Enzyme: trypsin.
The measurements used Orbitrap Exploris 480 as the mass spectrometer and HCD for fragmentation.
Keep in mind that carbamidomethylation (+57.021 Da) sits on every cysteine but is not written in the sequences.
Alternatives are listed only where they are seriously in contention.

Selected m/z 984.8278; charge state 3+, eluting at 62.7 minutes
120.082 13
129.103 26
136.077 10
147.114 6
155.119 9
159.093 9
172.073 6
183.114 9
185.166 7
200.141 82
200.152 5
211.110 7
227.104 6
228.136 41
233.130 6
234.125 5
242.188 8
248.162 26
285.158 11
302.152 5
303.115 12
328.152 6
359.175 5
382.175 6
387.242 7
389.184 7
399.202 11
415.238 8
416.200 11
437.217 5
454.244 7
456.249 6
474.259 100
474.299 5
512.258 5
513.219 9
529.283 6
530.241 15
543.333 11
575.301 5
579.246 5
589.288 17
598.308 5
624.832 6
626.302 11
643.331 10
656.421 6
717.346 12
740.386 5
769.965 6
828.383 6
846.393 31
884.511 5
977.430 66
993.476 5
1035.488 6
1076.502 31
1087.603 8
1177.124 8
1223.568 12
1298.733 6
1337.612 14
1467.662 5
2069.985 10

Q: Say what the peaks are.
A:
  147.114 y1
  248.162 y2
  474.259 y4
  589.288 y5
  717.346 y6
  359.175 y6++
  846.393 y7
  977.430 y8
  1076.502 y9
  1223.568 y10
  1337.612 y11
  228.136 b2
  285.158 b3
  399.202 b4
  530.241 b5
  643.331 b6
  884.511 b8
  1298.733 b12
  129.103 y1-H2O
  456.249 y4-H2O
  828.383 y7-H2O
  211.110 b2-NH3
  382.175 b4-NH3
  513.219 b5-NH3
  626.302 b6-NH3
  200.141 a2
  172.073 int(GN)
  227.104 int(PE)
  242.188 int(LK)
  302.152 int(PFG)
  303.115 int(GNM)
  328.152 int(PET)
  415.238 int(PFGL)
  416.200 int(LGNM)
  120.082 imm F

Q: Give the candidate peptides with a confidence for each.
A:
  NLGNMILKPFGLSTENFVMEQDPETK, strong

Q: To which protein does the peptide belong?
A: Tetratricopeptide repeat protein 1-like (LOC113492250, A0A7E5VAX7), residues 254 to 279; number of other genes with the same peptide: 1.

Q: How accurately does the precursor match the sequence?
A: Error in ppm: +7.0 (calculated m/z 984.8209).